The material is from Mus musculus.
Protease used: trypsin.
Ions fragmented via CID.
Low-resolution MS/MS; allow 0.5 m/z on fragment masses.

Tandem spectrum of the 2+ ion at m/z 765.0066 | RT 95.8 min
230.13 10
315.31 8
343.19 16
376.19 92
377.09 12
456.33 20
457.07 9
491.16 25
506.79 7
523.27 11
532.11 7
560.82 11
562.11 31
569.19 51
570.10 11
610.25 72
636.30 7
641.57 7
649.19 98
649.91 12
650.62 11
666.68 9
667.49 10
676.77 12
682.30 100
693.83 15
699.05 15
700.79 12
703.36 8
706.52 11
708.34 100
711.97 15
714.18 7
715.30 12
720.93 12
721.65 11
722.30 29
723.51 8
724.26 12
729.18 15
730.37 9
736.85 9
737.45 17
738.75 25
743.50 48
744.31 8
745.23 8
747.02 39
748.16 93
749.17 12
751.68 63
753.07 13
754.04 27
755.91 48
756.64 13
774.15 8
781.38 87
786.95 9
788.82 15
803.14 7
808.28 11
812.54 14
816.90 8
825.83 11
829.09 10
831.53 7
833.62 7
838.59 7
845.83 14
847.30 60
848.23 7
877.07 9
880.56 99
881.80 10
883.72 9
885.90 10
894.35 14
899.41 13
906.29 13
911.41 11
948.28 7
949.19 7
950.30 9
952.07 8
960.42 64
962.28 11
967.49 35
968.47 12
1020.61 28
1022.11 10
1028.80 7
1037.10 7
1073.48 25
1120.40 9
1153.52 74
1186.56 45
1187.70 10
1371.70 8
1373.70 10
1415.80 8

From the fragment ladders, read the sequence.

The precursor ion at m/z 765.0066 carries charge 2+, so its neutral mass is 1527.999 Da.

y ladder from the C-terminus, baseline water + proton = 19.018:
y1 376.19: +357.17 = K(+229.16)
y2 491.16: +114.97 = D
y3 562.11: +70.95 = A
y4 649.19: +87.08 = S
y5 748.16: +98.97 = V
y6 847.30: +99.14 = V
y7 960.42: +113.12 = L/I
y8 1073.48: +113.06 = L/I
y9 1186.56: +113.08 = L/I
What is left from the last y ion to MH+: 342.45 = L/I with the terminal +229.16

Reading the b ions from the N-terminus, with a proton (1.007) as the start:
b1 343.19: +342.18 = L/I with the terminal +229.16
b3 569.19: +226.00 = perhaps E + P, or L/I + L/I (order unknown)
b4 682.30: +113.11 = L/I
b5 781.38: +99.08 = V
b6 880.56: +99.18 = V
b7 967.49: +86.93 = S
b(n) 1153.52: +186.03 = perhaps W, or A + D, or E + G, or S + V (order unknown)
Step from the last b ion to MH+ less water: 357.48 = K(+229.16)

It matches [TMT6plex]-ILILVVSADK[TMT6plex], which is 1528.001 Da by calculation. The ladders do not distinguish L from I.

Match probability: 99%
Annotation:
682.30  b(4)
880.56  b(6)
649.19  y(4)
748.16  y(5)
376.19  y(1)
781.38  b(5)
1153.52  b(9)
960.42  y(7)
847.30  y(6)
569.19  b(3)
755.91  prec-H2O++
1186.56  y(9)
967.49  b(7)
562.11  y(3)
1020.61  b(8)-H2O
491.16  y(2)
1073.48  y(8)
343.19  b(1)
968.47  b(7) 13C
377.09  y(1) 13C
749.17  y(5) 13C
570.10  b(3) 13C
1187.70  y(9) 13C
848.23  y(6) 13C